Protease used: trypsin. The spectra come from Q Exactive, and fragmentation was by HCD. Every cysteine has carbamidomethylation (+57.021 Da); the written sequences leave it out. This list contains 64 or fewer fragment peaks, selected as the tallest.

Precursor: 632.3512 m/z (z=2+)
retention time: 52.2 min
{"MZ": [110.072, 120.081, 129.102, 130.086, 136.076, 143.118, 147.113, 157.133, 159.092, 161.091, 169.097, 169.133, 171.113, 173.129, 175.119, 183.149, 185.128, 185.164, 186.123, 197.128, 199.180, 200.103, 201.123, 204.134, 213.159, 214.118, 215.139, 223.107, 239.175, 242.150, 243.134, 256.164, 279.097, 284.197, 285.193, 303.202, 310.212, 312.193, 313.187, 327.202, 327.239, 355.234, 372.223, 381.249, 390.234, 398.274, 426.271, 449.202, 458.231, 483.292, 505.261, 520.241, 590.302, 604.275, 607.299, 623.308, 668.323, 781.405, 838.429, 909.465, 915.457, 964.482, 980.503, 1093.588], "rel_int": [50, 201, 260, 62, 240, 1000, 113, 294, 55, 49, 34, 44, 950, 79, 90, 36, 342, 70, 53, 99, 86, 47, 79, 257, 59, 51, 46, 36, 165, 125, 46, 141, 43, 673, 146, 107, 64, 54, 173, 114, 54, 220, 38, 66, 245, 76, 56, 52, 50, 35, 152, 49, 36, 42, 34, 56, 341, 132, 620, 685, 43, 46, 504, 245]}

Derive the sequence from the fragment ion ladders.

Neutral precursor mass: 1262.688 Da, from m/z 632.3512 at charge 2+.

y ladder, starting at 19.018 for water plus a proton, read from the C-terminus:
y1 147.113: +128.095 = K
y2 204.134: +57.021 = G
y3 303.202: +99.068 = V
y4 390.234: +87.032 = S
y5 505.261: +115.027 = D
y6 668.323: +163.062 = Y
y7 781.405: +113.082 = L/I
y8 838.429: +57.024 = G
y9 909.465: +71.036 = A
y10 980.503: +71.038 = A
y11 1093.588: +113.085 = L/I
Whole peptide (MH+) minus the last y ion: 170.11 = a gap, perhaps A + V, or G + L/I

b-ion series, N-terminus onward, starting at 1.007 (a proton):
b2 171.113: +170.106 = a gap, perhaps A + V, or G + L/I
b3 284.197: +113.084 = L/I
b4 355.234: +71.037 = A
b5 426.271: +71.037 = A
b6 483.292: +57.021 = G

Result: {170.106}LAAGLYDSVGK, incomplete where a mass is shown. Any L could be I.

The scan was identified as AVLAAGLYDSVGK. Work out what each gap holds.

170.106: AV, 170.106 by calculation
Total: 1262.687 Da calculated, 1262.688 Da from the precursor.

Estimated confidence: 99%
Assignments: 147.113 y1, 204.134 y2, 303.202 y3, 390.234 y4, 505.261 y5, 668.323 y6, 781.405 y7, 838.429 y8, 909.465 y9, 980.503 y10, 1093.588 y11, 171.113 b2, 284.197 b3, 355.234 b4, 426.271 b5, 483.292 b6, 129.102 y1-H2O, 130.086 y1-NH3, 186.123 y2-H2O, 285.193 y3-H2O, 372.223 y4-H2O, 143.118 a2, 327.239 a4, 398.274 a5, 157.133 int LA-CO, 185.128 int LA, 185.164 int VL-CO, 200.103 int AAG, 213.159 int VL, 242.150 int AGL, 256.164 int LAA, 279.097 int YD, 313.187 int LAAG, 449.202 int GLYD, 136.076 immonium Y